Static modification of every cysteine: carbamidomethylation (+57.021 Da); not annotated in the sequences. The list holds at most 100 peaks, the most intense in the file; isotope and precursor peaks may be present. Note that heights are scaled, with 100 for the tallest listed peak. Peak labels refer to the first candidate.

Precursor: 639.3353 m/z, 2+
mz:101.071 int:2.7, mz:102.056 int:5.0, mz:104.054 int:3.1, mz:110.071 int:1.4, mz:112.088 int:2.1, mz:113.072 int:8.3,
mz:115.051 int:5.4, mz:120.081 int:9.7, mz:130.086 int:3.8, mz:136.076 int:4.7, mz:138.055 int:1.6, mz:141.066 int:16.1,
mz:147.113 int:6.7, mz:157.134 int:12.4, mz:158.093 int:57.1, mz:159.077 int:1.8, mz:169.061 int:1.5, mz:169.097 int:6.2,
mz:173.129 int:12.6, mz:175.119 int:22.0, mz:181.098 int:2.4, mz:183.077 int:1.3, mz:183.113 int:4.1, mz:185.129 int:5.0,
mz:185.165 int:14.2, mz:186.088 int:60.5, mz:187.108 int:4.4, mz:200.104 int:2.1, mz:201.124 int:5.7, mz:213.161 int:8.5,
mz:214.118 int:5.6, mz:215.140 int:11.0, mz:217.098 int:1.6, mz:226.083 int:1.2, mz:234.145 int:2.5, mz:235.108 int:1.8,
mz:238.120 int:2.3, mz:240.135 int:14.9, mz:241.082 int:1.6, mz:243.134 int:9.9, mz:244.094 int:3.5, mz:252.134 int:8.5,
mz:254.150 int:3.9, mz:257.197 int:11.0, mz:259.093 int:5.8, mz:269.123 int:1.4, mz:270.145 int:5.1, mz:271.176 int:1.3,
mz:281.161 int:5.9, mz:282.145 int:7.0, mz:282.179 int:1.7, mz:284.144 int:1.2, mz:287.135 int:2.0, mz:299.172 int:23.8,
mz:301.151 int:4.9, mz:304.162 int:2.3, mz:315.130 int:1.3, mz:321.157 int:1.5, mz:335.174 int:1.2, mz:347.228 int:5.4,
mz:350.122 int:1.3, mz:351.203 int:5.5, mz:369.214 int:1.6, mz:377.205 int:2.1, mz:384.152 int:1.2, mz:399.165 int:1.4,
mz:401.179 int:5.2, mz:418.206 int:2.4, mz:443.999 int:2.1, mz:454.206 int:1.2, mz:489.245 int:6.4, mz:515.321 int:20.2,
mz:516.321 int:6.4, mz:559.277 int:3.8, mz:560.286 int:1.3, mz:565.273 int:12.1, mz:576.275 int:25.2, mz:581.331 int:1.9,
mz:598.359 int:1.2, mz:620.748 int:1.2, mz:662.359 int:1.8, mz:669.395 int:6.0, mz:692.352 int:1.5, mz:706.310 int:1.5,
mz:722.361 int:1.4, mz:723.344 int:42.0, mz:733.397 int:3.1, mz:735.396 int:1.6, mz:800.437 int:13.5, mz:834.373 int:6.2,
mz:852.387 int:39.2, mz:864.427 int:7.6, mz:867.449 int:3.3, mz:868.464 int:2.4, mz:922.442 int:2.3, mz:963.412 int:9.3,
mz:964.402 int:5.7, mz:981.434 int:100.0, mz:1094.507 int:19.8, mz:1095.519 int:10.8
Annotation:
147.113 y1
347.228 y3
515.321 y5
662.359 y6
733.397 y7
864.427 y8
115.051 b2
214.118 b3
301.151 b4
130.086 y1-NH3
598.359 y6-CH4SO
669.395 y7-CH4SO
800.437 y8-CH4SO
104.054 immonium M
516.321 y5 isotope
Peptide: GGVSIMAM[Oxidation]PATVK
Posterior probability: 90%
Theoretical neutral mass: 1276.6519 Da; From protein: 4-hydroxybutyrate CoA-transferase (HMPREF9195_01873, A0AA87NTL5); Protein positions: 349-361; Neutral mass: 1276.656 Da
Looks chimeric with: NAIEEFSANER/2 at m/z 640.30, with y1 175.119, b2 186.088, b3 299.172, y2 304.162, y3 418.206, y4 489.245, y5 576.275, y6 723.344, y7 852.387, y8 981.434, y9 1094.507

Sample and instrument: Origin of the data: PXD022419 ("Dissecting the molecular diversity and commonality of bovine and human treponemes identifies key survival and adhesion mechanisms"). Sample conditions: material: cell pellet. For digestion, trypsin was used. Spectra from Q Exactive.